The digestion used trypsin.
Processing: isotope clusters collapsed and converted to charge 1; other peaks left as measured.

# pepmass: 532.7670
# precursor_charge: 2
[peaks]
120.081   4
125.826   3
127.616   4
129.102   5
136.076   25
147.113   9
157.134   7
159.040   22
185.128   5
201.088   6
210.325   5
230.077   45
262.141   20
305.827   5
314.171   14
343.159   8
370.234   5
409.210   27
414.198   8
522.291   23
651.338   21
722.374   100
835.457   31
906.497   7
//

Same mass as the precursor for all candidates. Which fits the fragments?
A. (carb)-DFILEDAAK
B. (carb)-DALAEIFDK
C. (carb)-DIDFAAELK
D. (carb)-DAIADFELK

(carb)-DALAEIFDK, choice B. Ion matches (b and y): 3 for A, 12 for B, 3 for C and 9 for D.

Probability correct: 90%
Fragment matches: 147.11 y1, 262.14 y2, 409.21 y3, 522.29 y4, 651.34 y5, 722.37 y6, 835.46 y7, 906.50 y8, 159.04 b1, 230.08 b2, 343.16 b3, 414.20 b4, 129.10 y1-H2O, 157.13 internal AL-CO, 185.13 internal AL, 201.09 internal AE, 314.17 internal LAE, 120.08 imm. F